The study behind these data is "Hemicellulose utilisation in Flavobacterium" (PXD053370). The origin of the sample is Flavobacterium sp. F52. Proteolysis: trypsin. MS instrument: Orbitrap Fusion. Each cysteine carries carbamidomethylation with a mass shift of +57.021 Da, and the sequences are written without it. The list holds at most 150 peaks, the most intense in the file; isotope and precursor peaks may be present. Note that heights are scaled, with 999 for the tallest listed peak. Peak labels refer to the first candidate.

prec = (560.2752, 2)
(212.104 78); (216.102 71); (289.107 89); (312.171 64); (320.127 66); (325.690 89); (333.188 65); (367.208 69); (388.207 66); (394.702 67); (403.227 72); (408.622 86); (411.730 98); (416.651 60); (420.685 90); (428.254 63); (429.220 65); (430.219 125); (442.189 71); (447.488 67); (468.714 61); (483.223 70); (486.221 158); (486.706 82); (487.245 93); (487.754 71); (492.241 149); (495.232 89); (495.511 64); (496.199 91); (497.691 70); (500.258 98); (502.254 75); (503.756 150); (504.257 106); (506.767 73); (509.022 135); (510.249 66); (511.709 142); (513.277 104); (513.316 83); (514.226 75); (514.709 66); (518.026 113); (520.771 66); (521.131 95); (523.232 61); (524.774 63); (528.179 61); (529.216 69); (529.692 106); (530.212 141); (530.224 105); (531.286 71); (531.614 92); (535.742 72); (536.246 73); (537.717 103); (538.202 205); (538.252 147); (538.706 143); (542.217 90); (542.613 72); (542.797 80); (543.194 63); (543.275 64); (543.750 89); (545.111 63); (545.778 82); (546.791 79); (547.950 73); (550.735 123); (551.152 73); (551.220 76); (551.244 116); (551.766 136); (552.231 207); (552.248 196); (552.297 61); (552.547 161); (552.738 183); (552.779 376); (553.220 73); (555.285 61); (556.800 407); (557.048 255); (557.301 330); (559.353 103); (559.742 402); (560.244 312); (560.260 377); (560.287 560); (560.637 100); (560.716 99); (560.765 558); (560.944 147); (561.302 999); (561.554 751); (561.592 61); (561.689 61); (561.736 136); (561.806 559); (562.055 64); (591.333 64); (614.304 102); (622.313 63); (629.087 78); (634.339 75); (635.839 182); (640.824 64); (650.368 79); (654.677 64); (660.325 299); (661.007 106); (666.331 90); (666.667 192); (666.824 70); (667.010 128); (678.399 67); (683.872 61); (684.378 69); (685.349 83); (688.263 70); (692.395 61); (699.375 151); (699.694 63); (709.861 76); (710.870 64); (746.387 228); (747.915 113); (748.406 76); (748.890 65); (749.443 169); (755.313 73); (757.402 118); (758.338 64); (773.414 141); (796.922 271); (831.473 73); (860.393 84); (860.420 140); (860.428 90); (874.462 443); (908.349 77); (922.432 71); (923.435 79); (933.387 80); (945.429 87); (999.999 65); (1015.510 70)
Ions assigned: 403.227 is y4 | 429.220 is y8-NH3++ | 531.286 is y5 | 551.766 is precursor-NH3++ | 660.325 is y6 | 773.414 is y7 | 874.462 is y8
Sequence: NMTIEQQAGK - 0.90
PTMs: none; Theoretical neutral mass: 1118.5390 Da; Precursor error: -2.8 ppm; Bonds covered: 5 of 9; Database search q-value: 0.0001; Protein: Inosine-5'-monophosphate dehydrogenase (guaB, A0A444VY22); Residues: 77-86; Measured neutral mass: 1118.536 Da